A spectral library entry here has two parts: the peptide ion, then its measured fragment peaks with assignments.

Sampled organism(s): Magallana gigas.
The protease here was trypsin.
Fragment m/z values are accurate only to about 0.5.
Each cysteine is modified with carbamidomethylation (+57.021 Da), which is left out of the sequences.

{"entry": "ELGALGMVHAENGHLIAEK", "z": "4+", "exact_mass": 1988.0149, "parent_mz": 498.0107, "peaks": [[540.5,1.000,"y(15)+++"],[583.2,0.396,"y(17)+++"],[502.9,0.188,"y(14)+++"],[466.3,0.176,"b(5)-H2O+"],[353.3,0.160,"b(4)-H2O+"],[437.7,0.120],[541.1,0.114,"b(6)+ or y(10)++"],[489.4,0.100],[440.1,0.097,"y(12)+++"],[483.8,0.091,"y(13)+++"],[610.0,0.064,"y(11)++"],[467.4,0.059,"b(5)-H2O+ iso1"],[325.3,0.056],[488.6,0.053],[438.4,0.050],[615.7,0.050],[407.1,0.047],[448.4,0.042],[564.5,0.032],[652.4,0.032],[523.4,0.029],[654.5,0.028],[354.3,0.028,"b(4)-H2O+ iso1"],[480.1,0.027],[453.4,0.026],[563.9,0.026],[541.8,0.026],[659.6,0.026,"y(12)++"],[706.4,0.025],[633.2,0.023],[595.5,0.022],[369.3,0.021],[225.1,0.021,"b(2)-H2O+"],[529.3,0.020],[573.4,0.019],[460.4,0.018],[282.2,0.018],[382.2,0.017],[470.3,0.017],[680.5,0.017],[593.4,0.016],[530.3,0.015],[524.2,0.015],[481.1,0.015],[707.4,0.015],[441.3,0.014],[546.0,0.014],[197.1,0.014],[614.7,0.014],[243.2,0.013],[260.3,0.013],[629.0,0.013],[708.4,0.013],[472.0,0.013],[444.7,0.013],[601.1,0.013],[452.5,0.012],[580.4,0.012],[534.9,0.012],[605.3,0.012],[464.5,0.011],[326.4,0.011],[384.3,0.011],[616.5,0.011],[620.5,0.011],[689.5,0.011],[288.4,0.010],[482.2,0.010],[695.7,0.010],[549.1,0.010],[753.6,0.010],[653.4,0.010],[705.3,0.010],[347.3,0.010],[485.6,0.010],[463.4,0.010]]}
Certainty: very high, 99%

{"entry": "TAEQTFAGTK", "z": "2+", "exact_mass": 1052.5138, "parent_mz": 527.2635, "peaks": [[518.1,1.000,"prec-H2O++"],[509.4,0.639],[518.8,0.401],[851.4,0.306],[881.4,0.223,"y(8)+"],[496.4,0.183],[624.4,0.148,"y(6)+"],[752.4,0.127,"y(7)+"],[441.5,0.118,"y(8)++"],[401.4,0.117],[852.5,0.099],[477.0,0.099,"y(9)++"],[508.4,0.090],[753.5,0.090],[417.4,0.090],[510.3,0.087],[426.4,0.083],[478.9,0.078],[882.4,0.078,"y(8)+ iso1"],[505.2,0.074],[376.4,0.070,"y(4)+"],[633.4,0.068],[423.4,0.064],[520.6,0.063],[442.8,0.061],[514.8,0.058],[432.5,0.058],[203.1,0.057],[835.5,0.056],[305.3,0.055,"y(3)+"],[494.5,0.054],[500.9,0.053],[515.5,0.053],[513.0,0.052],[819.4,0.052],[492.4,0.052],[430.3,0.050,"b(4)+"],[448.5,0.048],[302.3,0.047,"b(3)+"],[907.4,0.046,"b(9)+"],[173.1,0.046,"b(2)+"],[507.3,0.045],[487.1,0.045],[488.0,0.045],[491.5,0.043],[483.2,0.043],[513.9,0.042],[377.6,0.042],[470.4,0.040],[672.5,0.040],[495.3,0.040],[504.1,0.040],[644.5,0.039],[445.3,0.038],[625.3,0.037,"y(6)+ iso1"],[679.4,0.037],[418.4,0.036],[834.5,0.036],[636.4,0.036],[482.2,0.034],[764.5,0.034],[735.5,0.033],[732.4,0.032],[736.4,0.032],[370.7,0.030],[467.5,0.030],[226.3,0.029],[403.3,0.029],[175.1,0.029],[460.3,0.028],[890.4,0.027,"b(9)-NH3+"],[671.3,0.027],[908.5,0.026,"b(9)+ iso1"],[246.2,0.026],[258.2,0.026],[449.2,0.026],[421.4,0.026],[634.4,0.026],[235.2,0.025],[749.3,0.025,"b(7)+"],[353.4,0.025],[344.3,0.025],[836.4,0.025],[668.1,0.025],[412.5,0.024],[678.3,0.024,"b(6)+"],[454.1,0.023],[833.5,0.023],[559.2,0.023],[317.3,0.023],[511.3,0.023],[489.3,0.023],[754.4,0.023],[434.2,0.023],[459.1,0.023],[607.5,0.023],[474.9,0.023],[385.4,0.022],[516.4,0.022],[733.6,0.022]]}
Certainty: very high, 99%

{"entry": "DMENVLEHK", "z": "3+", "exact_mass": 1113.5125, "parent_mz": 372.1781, "peaks": [[434.9,1.000,"y(7)++"],[426.0,0.249,"y(7)-H2O++"],[350.3,0.197],[360.7,0.172],[219.1,0.164,"a(2)+"],[500.4,0.085,"y(8)++"],[247.1,0.081,"b(2)+"],[171.1,0.072],[435.8,0.071],[346.8,0.069],[344.6,0.068],[356.3,0.057],[426.8,0.039],[158.1,0.037],[526.3,0.029,"y(4)+"],[337.5,0.028],[334.3,0.024],[492.4,0.021],[413.2,0.021,"y(3)+"],[352.2,0.020],[460.4,0.018],[505.5,0.018],[229.1,0.018],[573.3,0.017],[366.2,0.016],[355.2,0.015],[589.3,0.015],[220.1,0.014],[540.5,0.014],[243.4,0.013],[395.3,0.013]]}
Certainty: very high, 98%

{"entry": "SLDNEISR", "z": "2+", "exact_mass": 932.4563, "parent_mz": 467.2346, "peaks": [[733.4,1.000,"y(6)+"],[457.9,0.855,"prec-H2O++"],[173.1,0.350,"a(2)+"],[458.9,0.345],[734.4,0.313,"y(6)+ iso1"],[704.3,0.308],[201.1,0.241,"b(2)+"],[375.3,0.206,"y(3)+"],[262.2,0.156,"y(2)+"],[450.0,0.136],[618.3,0.132,"y(5)+"],[518.8,0.121],[598.9,0.102],[542.1,0.100,"b(5)-NH3+"],[559.2,0.091,"b(5)+"],[316.2,0.087,"b(3)+"],[231.2,0.083],[575.3,0.079],[387.6,0.074],[449.1,0.074],[548.2,0.068],[655.4,0.066],[504.3,0.066,"y(4)+"],[455.5,0.066],[541.2,0.064],[460.8,0.063],[661.3,0.062],[430.3,0.061],[203.1,0.059],[385.2,0.058],[452.9,0.055],[619.3,0.054,"y(5)+ iso1"],[175.2,0.054,"y(1)+"],[415.4,0.053],[600.0,0.049],[367.4,0.047],[431.5,0.046],[533.8,0.044],[360.1,0.043],[485.4,0.042],[446.2,0.042],[774.4,0.041],[254.2,0.041],[346.3,0.041],[388.5,0.040],[716.4,0.039],[445.0,0.038],[423.6,0.038],[672.3,0.038,"b(6)+"],[456.3,0.037],[514.4,0.037],[444.1,0.037],[454.7,0.036],[632.4,0.035],[376.3,0.034,"y(3)+ iso1"],[591.3,0.034],[683.3,0.034],[420.3,0.033],[543.0,0.033,"b(5)-NH3+ iso1"],[662.4,0.032],[440.6,0.031],[380.4,0.030],[535.0,0.030],[448.1,0.030],[803.4,0.030],[620.3,0.030],[414.3,0.029],[524.2,0.029],[366.0,0.029],[365.1,0.029],[413.4,0.028],[731.4,0.028],[560.3,0.028,"b(5)+ iso1"],[545.4,0.028],[432.3,0.028],[174.1,0.028],[699.4,0.027],[202.1,0.027],[593.6,0.027],[586.2,0.026],[513.4,0.026],[742.4,0.025,"b(7)-NH3+"],[451.0,0.025],[416.3,0.025],[234.1,0.025],[441.2,0.025],[439.6,0.025],[601.0,0.025],[429.4,0.025],[417.5,0.024],[749.1,0.024],[584.5,0.024],[446.9,0.024],[437.4,0.024],[422.5,0.023],[654.4,0.023],[587.1,0.023],[614.5,0.023],[436.5,0.023],[717.3,0.022]]}
Certainty: very high, 99%